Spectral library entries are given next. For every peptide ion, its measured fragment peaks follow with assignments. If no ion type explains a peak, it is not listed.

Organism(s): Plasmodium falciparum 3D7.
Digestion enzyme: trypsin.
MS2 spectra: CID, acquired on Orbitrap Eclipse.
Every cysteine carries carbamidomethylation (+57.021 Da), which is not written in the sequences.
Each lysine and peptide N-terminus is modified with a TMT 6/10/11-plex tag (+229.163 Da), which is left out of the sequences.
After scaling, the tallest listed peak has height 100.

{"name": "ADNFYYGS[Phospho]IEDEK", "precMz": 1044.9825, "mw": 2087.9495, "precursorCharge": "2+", "MZ": [376.276, 416.234, 505.319, 530.278, 620.346, 677.346, 840.409, 862.472, 931.495, 988.513, 1003.472, 1004.475, 1129.515, 1151.579, 1314.643, 1486.669, 1575.752], "i": [29, 55, 100, 20, 21, 29, 51, 21, 17, 31, 22, 27, 17, 30, 20, 37, 17], "label": ["y1", "b2", "y2", "b3", "y3", "b4", "b5", "y5", "y6-H3PO4", "y7-H3PO4", "b6", "b6 M+1", "b8-H3PO4", "y8-H3PO4", "y9-H3PO4", "b11-H3PO4", "y11-H3PO4"]}
ID confidence: very high, 99%

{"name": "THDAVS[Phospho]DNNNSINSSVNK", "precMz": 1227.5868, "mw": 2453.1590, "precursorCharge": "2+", "MZ": [490.319, 583.304, 654.341, 753.410, 763.451, 822.431, 877.495, 937.458, 1035.436, 1077.610, 1401.728, 1402.724, 1419.741, 1420.744, 1603.789, 1773.895], "i": [14, 100, 18, 27, 14, 13, 27, 69, 15, 12, 12, 30, 58, 91, 15, 30], "label": ["y2", "b3", "b4", "b5", "y5", "b6-H3PO4", "y6", "b7-H3PO4", "b7", "y8", "y11-H2O", "y11-NH3", "y11", "y11 M+1", "y13-H3PO4", "y15-H3PO4"]}
ID confidence: high, 95%